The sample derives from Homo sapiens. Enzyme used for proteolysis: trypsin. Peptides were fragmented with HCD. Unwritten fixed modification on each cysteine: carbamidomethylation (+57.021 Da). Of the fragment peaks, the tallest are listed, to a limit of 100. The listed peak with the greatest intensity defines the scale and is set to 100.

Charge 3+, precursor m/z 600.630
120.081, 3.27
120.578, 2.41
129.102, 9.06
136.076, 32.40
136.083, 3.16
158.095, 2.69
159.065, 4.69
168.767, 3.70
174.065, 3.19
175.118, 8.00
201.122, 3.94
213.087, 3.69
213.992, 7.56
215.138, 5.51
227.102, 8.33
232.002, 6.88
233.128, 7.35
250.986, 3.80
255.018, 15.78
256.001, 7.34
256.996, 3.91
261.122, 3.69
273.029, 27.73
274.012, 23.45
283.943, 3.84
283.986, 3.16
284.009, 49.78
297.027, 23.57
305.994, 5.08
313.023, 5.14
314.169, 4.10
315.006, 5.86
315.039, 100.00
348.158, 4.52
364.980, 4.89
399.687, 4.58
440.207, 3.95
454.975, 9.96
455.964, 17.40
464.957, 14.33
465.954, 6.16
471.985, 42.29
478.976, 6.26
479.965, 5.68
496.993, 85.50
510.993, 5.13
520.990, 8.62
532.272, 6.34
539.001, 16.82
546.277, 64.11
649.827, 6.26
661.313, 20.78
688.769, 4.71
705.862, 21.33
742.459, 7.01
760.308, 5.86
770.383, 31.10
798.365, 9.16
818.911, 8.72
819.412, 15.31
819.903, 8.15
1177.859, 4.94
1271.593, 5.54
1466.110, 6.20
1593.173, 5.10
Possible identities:
1) YPEIEEKLHEEIDR (prob. 0.99)
Elemental formula: C79H122N20O28
Monoisotopic mass: 1798.8737 Da
Share of listed intensity explained: 27%
Source protein: Cytochrome P450 2E1 (CYP2E1, P05181)
Residues the ladder does not order: I4-L8, E11-D13
Fragment annotation: 546.277 = y13^3+ | 136.076 = Y immonium | 770.383 = y12^2+ | 705.862 = y11^2+ | 661.313 = y5 | 819.412 = y13^2+ isotope | 798.365 = y6 | 818.911 = y13^2+ | 175.118 = y1 | 233.128 = a2 | 532.272 = y4 | 399.687 = y6^2+ | 261.122 = b2